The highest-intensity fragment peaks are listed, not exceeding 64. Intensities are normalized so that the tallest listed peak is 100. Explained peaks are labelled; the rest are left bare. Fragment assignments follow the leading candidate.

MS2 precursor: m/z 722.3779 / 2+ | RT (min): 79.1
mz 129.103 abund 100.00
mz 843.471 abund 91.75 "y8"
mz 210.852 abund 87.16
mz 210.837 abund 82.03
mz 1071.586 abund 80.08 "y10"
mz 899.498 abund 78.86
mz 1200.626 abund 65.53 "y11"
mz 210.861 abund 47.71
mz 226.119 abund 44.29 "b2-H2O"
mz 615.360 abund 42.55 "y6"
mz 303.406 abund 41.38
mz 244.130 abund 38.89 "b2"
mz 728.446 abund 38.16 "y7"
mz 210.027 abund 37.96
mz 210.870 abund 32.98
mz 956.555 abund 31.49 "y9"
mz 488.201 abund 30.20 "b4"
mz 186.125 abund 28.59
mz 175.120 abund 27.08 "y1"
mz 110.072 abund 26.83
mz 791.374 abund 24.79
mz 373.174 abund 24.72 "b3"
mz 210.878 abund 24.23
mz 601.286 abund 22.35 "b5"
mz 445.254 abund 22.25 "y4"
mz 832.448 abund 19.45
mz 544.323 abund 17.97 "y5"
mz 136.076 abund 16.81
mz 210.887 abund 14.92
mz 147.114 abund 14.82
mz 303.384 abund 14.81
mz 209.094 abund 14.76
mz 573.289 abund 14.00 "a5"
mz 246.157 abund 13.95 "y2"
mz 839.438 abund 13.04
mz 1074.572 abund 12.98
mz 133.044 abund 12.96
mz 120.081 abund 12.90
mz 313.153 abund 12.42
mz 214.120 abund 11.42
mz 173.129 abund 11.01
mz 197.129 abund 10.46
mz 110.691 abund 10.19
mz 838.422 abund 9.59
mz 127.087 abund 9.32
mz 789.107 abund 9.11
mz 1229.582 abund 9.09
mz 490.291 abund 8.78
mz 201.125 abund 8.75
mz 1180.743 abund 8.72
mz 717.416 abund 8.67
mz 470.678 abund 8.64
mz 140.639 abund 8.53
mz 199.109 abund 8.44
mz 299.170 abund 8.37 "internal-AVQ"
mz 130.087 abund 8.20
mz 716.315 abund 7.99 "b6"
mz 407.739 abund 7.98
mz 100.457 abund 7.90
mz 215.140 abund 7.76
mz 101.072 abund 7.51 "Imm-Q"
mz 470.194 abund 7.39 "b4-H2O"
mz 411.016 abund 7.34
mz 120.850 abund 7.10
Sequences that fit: {"DKEDIDIAVQAAR": "almost certain, 99%"}
Mods: none
Formula: C60H102N18O23
Calculated monoisotopic mass: 1442.7365 Da
Precursor mass error: +3.3 ppm
Backbone bonds with an ion: 10 of 12
Neutral mass: 1442.741 Da
Peptide ends: one end was not made by the enzyme

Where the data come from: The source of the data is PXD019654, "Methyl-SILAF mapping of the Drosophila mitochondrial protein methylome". Organism: Drosophila melanogaster. Proteolysis was carried out with trypsin. Peptides were fragmented with HCD.